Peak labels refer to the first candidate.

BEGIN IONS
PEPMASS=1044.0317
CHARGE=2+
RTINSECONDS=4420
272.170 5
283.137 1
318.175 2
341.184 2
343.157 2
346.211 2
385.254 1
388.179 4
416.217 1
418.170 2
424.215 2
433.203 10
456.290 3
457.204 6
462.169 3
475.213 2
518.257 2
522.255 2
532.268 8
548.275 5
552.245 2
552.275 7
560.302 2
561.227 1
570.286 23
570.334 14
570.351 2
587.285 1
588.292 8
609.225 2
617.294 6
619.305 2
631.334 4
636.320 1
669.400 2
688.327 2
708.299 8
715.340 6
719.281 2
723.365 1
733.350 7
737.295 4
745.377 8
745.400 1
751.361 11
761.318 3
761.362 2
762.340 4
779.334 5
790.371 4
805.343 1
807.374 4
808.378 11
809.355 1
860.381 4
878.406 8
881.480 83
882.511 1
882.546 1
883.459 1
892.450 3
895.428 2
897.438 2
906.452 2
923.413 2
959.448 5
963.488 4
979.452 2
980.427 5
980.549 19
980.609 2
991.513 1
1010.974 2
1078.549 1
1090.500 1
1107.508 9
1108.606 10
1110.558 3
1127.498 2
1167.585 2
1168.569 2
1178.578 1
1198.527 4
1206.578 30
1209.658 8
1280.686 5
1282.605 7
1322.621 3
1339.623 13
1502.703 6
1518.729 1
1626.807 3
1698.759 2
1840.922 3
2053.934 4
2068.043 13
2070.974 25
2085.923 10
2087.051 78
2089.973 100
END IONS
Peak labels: y2 +PR = 272.170, y3 +L = 385.254, y4 +A = 456.290, y5 +N = 570.334, y6 +V = 669.400, y8 +PD = 881.480, y9 +V = 980.549, y10 +Q = 1108.606, y11 +T = 1209.658, y12 +A = 1280.686, y15 +SC[Carbamidomethyl]V = 1626.807, y17 +VD = 1840.922, b3 +VFV = 346.211, b5 +DS = 548.275, b6 +C[Carbamidomethyl] = 708.299, b7 +V = 807.374, b8 +A = 878.406, b9 +T = 979.452, b10 +Q = 1107.508, b11 +V = 1206.578, a11 = 1178.578, p = 2087.051
Ranking:
* VFVDSC[Carbamidomethyl]VATQVPDVNALPR | 0.50
* VFVDSC[Carbamidomethyl]VATQVPDVNAIPR | 0.50
The sequence fits with Ile and with Leu.
Precursor neutral mass: 2086.049 Da

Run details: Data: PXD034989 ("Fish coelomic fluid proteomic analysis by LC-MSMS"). The sample was digested using trypsin. Data acquired on timsTOF Pro.